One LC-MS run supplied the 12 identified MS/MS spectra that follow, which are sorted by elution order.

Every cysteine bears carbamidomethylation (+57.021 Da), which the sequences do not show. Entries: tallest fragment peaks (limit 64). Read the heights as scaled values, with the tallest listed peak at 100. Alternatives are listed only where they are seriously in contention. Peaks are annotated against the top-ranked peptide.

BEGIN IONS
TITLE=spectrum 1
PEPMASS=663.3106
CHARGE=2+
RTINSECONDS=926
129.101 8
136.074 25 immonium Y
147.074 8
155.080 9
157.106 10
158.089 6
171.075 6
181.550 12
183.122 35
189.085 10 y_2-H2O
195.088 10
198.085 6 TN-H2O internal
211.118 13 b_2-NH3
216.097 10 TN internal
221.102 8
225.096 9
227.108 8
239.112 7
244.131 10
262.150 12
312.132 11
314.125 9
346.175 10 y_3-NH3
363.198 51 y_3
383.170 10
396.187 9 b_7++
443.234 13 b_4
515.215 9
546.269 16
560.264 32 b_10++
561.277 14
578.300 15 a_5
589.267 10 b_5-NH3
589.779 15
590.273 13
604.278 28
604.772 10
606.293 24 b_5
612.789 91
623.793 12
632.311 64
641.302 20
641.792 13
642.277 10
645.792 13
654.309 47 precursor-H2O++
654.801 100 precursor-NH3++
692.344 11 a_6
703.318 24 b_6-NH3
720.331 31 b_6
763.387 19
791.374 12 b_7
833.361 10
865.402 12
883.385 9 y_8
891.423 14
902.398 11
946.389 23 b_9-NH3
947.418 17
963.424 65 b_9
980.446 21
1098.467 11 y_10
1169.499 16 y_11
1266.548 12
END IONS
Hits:
#1 RATNYNAGDRST (prob. 0.99)
Precursor error: -4.0 ppm | Species: Homo sapiens

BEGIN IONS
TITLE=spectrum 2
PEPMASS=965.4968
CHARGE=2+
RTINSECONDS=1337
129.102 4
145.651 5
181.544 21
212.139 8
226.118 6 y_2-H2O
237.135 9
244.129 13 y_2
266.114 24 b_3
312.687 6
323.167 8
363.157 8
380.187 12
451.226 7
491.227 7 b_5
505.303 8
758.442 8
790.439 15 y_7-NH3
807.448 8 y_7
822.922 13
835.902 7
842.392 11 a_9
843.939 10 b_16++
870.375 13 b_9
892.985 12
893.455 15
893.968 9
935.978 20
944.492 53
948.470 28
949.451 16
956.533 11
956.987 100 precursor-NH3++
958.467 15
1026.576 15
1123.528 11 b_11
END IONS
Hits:
#1 [Gln->pyro-Glu]-QGPPQQGGHPRPPRGRPQ (prob. 0.90)
Precursor error: -2.1 ppm | Species: Homo sapiens

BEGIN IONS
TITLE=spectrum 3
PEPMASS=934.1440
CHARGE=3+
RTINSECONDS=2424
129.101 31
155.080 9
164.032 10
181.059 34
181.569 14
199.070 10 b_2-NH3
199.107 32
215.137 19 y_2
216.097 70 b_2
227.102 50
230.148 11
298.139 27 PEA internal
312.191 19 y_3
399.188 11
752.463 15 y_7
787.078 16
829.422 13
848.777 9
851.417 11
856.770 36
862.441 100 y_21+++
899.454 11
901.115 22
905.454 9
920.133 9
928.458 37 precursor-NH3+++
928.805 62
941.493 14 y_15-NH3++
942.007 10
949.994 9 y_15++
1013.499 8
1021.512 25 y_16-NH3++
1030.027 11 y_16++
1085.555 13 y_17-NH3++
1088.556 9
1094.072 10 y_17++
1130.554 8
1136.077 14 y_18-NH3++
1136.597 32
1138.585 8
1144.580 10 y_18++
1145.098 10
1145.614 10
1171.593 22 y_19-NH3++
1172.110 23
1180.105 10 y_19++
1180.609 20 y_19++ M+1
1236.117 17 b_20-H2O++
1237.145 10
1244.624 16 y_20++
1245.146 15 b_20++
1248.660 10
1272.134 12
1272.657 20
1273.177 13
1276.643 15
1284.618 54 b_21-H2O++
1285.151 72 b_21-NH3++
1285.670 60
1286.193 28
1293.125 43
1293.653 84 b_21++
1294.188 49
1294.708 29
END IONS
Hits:
#1 SQPEATKCFQWQRNMRKVRGPPV (prob. 0.90)
Precursor error: -2.6 ppm | Species: Homo sapiens

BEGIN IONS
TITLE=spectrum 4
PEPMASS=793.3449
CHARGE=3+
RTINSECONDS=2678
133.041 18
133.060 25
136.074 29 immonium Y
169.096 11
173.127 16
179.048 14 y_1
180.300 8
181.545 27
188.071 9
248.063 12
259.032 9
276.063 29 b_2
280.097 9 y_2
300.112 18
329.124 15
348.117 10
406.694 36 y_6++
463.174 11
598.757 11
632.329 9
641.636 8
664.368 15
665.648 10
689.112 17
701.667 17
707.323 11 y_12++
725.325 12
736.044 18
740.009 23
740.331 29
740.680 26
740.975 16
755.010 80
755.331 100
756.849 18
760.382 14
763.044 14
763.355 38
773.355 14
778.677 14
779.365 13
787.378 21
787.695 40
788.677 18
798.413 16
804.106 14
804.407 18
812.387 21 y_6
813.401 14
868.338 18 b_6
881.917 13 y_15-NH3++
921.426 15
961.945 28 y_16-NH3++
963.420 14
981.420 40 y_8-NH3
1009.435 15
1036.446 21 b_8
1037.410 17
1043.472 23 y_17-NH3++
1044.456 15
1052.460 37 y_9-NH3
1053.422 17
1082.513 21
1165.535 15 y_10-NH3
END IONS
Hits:
#1 DCYCRIPACIAGERRYGTC (prob. 0.90)
Precursor error: -2.3 ppm | Species: Homo sapiens

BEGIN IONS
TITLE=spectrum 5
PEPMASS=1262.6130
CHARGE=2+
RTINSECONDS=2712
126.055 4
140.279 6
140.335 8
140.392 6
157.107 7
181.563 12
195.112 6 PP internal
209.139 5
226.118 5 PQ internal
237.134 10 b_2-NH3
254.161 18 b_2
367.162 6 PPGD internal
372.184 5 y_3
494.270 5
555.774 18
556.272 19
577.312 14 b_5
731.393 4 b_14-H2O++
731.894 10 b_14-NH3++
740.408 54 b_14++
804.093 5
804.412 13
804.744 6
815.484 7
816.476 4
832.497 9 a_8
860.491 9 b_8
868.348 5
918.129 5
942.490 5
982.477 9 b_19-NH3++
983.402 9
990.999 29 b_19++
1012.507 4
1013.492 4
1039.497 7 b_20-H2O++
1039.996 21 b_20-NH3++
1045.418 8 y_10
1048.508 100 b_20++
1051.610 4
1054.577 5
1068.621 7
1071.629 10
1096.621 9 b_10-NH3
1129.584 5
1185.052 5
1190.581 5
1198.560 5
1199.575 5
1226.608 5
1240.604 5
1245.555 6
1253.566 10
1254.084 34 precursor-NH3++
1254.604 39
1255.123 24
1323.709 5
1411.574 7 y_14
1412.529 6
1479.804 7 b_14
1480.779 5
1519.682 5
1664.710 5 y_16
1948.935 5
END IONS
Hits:
#1 RPPPEGLLPRPPGDSGNQDDGPQQ (prob. 0.90)
Precursor error: +0.5 ppm | Species: Homo sapiens

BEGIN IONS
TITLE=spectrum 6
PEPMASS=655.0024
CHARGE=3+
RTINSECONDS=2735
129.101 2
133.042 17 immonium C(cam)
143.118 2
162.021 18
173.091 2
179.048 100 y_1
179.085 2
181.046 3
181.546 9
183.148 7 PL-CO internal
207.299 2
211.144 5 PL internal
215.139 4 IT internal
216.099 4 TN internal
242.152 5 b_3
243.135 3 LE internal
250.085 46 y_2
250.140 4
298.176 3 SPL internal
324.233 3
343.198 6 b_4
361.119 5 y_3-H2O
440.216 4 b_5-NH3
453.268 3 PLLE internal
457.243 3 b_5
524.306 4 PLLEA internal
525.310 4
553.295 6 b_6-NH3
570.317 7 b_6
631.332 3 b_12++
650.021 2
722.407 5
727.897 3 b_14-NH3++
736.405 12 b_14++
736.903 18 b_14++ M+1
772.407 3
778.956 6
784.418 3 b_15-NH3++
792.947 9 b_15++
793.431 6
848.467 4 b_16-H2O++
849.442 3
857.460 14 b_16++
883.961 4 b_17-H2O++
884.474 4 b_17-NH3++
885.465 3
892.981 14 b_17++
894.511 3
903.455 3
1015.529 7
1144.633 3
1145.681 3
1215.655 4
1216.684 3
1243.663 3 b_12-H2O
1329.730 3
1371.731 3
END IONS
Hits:
#1 AGITNLKKCSTSPLLEAC (prob. 0.99)
Precursor error: -3.1 ppm | Species: Homo sapiens

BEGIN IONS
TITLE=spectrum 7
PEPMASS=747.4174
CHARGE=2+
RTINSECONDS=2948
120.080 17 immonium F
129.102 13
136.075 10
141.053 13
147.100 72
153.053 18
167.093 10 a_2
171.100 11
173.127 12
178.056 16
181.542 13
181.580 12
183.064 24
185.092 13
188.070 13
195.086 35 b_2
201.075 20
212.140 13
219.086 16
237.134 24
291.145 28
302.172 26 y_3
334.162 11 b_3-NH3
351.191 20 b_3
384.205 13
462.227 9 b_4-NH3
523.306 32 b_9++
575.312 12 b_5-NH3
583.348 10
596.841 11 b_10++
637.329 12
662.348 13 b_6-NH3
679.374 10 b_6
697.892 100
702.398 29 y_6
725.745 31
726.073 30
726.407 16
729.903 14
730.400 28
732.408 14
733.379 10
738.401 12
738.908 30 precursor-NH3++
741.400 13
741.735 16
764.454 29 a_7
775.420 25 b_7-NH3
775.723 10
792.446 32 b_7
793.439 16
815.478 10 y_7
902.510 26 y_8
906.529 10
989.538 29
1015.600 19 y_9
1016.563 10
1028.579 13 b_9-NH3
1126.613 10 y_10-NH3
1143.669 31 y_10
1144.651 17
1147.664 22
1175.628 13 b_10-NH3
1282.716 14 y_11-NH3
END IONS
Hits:
#1 GHRQLSLPRFPSV (prob. 0.99)
Precursor error: -4.0 ppm | Species: Homo sapiens

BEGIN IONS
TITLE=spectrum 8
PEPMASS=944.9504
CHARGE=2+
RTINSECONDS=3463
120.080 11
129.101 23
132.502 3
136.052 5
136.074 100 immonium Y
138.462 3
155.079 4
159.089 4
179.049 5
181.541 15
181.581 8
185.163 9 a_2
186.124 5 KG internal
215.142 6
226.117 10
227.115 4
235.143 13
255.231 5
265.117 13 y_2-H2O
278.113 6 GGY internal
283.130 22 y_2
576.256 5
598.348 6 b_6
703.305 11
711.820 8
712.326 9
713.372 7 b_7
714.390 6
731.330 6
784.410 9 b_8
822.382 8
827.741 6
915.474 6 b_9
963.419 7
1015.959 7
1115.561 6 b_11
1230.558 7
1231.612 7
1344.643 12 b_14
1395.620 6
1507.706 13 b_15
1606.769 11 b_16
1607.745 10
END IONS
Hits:
#1 VLKGEADAMSLDGGYVYT (prob. 0.90)
Precursor error: -3.3 ppm | Species: Homo sapiens

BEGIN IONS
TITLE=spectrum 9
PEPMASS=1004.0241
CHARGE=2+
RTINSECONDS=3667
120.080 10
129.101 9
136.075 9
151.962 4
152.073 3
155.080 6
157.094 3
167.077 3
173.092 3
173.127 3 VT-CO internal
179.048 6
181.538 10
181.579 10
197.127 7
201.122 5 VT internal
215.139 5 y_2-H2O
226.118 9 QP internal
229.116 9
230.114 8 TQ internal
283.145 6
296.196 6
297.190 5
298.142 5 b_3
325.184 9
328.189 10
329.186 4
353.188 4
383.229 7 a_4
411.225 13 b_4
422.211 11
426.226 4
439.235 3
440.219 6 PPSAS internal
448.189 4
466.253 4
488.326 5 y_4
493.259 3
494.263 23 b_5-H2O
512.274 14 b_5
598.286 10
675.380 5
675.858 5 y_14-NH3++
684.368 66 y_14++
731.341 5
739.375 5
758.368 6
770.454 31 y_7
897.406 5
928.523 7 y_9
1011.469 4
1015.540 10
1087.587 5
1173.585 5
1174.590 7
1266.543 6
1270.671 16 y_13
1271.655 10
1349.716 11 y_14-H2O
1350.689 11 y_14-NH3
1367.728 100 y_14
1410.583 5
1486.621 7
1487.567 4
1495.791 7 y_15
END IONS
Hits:
#1 [Gln->pyro-Glu]-QSVLTQPPSASGTPGQRVTI (prob. 0.90)
Precursor error: -4.8 ppm

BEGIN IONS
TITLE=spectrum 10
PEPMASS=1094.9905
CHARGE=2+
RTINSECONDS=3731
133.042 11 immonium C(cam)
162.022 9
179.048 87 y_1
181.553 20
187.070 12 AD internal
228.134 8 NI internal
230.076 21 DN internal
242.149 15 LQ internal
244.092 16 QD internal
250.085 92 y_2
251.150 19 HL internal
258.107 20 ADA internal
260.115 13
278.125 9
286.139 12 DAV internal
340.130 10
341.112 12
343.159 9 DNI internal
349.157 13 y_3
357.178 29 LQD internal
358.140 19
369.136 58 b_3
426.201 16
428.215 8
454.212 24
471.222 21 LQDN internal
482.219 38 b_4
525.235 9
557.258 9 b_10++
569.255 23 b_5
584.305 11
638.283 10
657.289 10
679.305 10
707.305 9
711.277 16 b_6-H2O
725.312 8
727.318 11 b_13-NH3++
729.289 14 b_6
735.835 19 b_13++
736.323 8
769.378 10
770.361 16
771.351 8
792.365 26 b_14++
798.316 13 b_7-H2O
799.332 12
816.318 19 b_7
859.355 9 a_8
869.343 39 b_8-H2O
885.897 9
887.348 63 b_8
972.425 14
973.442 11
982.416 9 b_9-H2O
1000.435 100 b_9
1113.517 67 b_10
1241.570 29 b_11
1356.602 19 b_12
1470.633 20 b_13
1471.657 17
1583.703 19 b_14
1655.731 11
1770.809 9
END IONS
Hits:
#1 ACHLSCSALLQDNIADAVAC (prob. 0.99)
Precursor error: -2.1 ppm | Species: Homo sapiens

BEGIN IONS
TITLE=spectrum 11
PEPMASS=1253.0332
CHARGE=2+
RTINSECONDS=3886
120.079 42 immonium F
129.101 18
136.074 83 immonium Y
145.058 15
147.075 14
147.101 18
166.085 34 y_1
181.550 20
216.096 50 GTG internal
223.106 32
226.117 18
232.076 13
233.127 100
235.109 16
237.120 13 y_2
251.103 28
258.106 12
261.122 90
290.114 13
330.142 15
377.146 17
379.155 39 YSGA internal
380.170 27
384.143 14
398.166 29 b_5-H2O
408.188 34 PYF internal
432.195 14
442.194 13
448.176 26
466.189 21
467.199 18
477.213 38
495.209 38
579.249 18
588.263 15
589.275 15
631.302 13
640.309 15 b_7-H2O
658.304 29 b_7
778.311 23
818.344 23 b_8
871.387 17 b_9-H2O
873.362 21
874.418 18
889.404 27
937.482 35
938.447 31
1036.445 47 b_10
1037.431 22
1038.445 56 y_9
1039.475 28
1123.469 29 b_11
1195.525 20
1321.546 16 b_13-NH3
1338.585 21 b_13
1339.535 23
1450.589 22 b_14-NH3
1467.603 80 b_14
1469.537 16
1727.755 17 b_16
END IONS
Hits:
#1 AGTGENKCAFSSQEPYFSYSGAF (prob. 0.90)
Precursor error: -2.9 ppm | Species: Homo sapiens

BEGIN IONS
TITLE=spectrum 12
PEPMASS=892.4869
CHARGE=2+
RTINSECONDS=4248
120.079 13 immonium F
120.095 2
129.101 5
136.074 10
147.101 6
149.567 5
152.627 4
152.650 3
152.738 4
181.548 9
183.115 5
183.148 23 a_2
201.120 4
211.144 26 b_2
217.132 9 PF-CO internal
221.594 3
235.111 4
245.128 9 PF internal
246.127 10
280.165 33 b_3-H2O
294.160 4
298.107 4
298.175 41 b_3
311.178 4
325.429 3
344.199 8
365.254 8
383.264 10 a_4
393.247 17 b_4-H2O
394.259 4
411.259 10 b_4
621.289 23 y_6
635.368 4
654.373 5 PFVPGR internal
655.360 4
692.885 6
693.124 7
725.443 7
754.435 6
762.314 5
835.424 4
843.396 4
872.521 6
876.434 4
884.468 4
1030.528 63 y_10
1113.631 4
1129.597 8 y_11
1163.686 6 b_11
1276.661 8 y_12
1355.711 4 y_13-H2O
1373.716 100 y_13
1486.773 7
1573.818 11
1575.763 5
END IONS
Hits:
#1 PLSLPFVPGRVPPSSFS (prob. 0.90)
Precursor error: -4.3 ppm | Species: Homo sapiens

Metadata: The sample was obtained from Homo sapiens. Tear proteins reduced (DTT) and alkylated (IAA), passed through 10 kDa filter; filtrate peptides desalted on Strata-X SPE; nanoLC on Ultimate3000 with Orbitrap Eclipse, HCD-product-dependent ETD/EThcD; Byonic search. Recorded for this sample: material: tear fluid; extract: endogenous peptides (10 kDa filtrate). Which protease was used? None; the peptides were measured undigested. MS/MS on Orbitrap Eclipse, fragmentation by HCD.